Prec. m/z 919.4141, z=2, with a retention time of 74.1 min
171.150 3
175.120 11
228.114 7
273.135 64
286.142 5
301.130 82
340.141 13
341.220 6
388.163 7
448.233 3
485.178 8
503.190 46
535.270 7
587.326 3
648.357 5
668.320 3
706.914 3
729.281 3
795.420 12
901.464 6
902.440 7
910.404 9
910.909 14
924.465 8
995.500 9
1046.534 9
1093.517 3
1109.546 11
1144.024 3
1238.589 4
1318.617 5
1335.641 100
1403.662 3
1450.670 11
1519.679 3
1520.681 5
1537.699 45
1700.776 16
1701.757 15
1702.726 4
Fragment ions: {"y1": 175.120, "a2": 273.135, "b2": 301.130, "b3": 388.163, "y3": 448.233, "b4-H2O": 485.178, "b4": 503.190, "y4": 535.270, "y5": 648.357, "y11++": 668.320, "b6": 729.281, "y6": 795.420, "p-H2O++": 910.404, "p-NH3++": 910.909, "y7": 924.465, "y8": 995.500, "y9": 1109.546, "y10": 1238.589, "y11-NH3": 1318.617, "y11": 1335.641, "y12": 1450.670, "y13-H2O": 1519.679, "y13-NH3": 1520.681, "y13": 1537.699, "y14": 1700.776}
Assignment: HYSDPENAEFLSC[Carbamidomethyl]IR (very high)
Mods: carbamidomethylation on C13
Chemical formula: C79H116N22O27S
Precursor error: +1.9 ppm
Explained intensity: 85%
Bonds covered: 13 of 14
Neutral mass: 1836.814 Da
Residues the ladder does not order: C13-I14

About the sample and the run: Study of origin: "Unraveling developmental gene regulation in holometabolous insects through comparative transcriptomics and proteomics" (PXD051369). The sample was prepared from Bombyx mori. Recorded for this sample: material: whole animal; time: pupa, day 3 post-pupation; stage: pupa. Proteolytic enzyme: trypsin. Fragmentation was carried out by HCD, with Orbitrap Exploris 480 as the instrument.